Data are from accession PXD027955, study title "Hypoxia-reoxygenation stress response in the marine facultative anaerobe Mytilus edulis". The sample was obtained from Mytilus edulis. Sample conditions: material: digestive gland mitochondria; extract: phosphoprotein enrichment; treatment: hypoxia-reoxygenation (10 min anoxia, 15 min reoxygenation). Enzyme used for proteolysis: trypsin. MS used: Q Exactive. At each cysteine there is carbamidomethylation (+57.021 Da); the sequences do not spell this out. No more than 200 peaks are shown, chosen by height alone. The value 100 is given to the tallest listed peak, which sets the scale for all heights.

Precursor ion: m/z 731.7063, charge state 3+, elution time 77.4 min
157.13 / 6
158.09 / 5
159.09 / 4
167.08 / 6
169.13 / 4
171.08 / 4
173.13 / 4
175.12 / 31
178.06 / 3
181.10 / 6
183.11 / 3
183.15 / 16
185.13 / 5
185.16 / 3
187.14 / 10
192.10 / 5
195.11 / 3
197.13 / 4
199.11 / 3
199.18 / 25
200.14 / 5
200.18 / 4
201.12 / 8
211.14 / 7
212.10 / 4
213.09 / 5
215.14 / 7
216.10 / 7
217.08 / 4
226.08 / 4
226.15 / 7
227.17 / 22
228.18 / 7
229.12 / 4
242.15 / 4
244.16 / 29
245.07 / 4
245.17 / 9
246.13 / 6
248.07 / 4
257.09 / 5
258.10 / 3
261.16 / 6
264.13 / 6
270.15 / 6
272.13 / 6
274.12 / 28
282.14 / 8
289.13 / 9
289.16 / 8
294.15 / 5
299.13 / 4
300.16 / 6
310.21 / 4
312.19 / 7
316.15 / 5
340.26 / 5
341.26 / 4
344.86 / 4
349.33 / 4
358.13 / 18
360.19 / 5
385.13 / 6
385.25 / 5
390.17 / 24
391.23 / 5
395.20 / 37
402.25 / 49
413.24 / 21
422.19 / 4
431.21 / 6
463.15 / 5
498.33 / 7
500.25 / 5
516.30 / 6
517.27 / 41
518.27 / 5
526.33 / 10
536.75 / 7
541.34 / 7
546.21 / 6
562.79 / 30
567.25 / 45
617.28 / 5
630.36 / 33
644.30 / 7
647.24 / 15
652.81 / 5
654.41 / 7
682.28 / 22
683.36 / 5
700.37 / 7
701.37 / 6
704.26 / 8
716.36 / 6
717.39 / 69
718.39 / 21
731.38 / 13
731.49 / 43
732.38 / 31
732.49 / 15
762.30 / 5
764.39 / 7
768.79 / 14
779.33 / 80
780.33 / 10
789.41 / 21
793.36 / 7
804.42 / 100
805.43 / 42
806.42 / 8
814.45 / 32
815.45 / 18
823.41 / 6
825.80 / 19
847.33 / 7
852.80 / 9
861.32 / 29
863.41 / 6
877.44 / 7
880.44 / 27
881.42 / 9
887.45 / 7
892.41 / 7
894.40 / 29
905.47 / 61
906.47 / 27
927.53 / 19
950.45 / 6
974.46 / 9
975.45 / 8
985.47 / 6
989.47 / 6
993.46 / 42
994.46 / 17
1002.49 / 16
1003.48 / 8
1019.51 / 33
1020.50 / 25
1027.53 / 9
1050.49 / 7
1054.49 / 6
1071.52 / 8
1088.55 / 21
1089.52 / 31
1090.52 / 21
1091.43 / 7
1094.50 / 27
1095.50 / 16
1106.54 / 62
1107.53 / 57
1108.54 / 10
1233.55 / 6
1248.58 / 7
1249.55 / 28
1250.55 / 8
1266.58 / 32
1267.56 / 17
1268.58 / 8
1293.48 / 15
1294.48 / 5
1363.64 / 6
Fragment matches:
  175.12 y(1)
  289.16 y(2)
  402.25 y(3)
  517.27 y(4)
  630.36 y(5)
  717.39 y(6)
  804.42 y(7)
  905.47 y(8)
  1019.51 y(9)
  1106.54 y(10)
  1266.58 y(11)
  274.12 b(2)
  814.45 b(7)
  927.53 b(8)
  158.09 y(1)-NH3
  272.13 y(2)-NH3
  500.25 y(4)-NH3
  887.45 y(8)-H2O
  1002.49 y(9)-NH3
  1089.52 y(10)-NH3
  1249.55 y(11)-NH3
  246.13 a(2)
  173.13 internal-SL-CO
  181.10 internal-PT-H2O
  183.11 internal-SL-H2O
  187.14 internal-TL-CO
  197.13 internal-TL-H2O
  199.11 internal-PT
  199.18 internal-LL-CO
  201.12 internal-SL
  215.14 internal-TL
  216.10 internal-NT
  226.15 internal-KP
  227.17 internal-LL
  229.12 internal-LD
  282.14 internal-PTT-H2O
  289.13 internal-CK
  300.16 internal-PTT
  316.15 internal-SLD
  413.24 internal-PTTL
  526.33 internal-PTTLL
  200.18 internal-LL-CO M+1
  228.18 internal-LL M+1
  518.27 y(4) M+1
  718.39 y(6) M+1
  805.43 y(7) M+1
  815.45 b(7) M+1
  906.47 y(8) M+1
  1090.52 y(10)-NH3 M+1
  1250.55 y(11)-NH3 M+1
ID: LCKPTTLLCSNTSSLDINR (99%)
Monoisotopic mass: 2192.0929 Da | Precursor error: +1.9 ppm | Matched intensity: 44% | Taxon: Mytilus edulis | Measured neutral mass: 2192.097 Da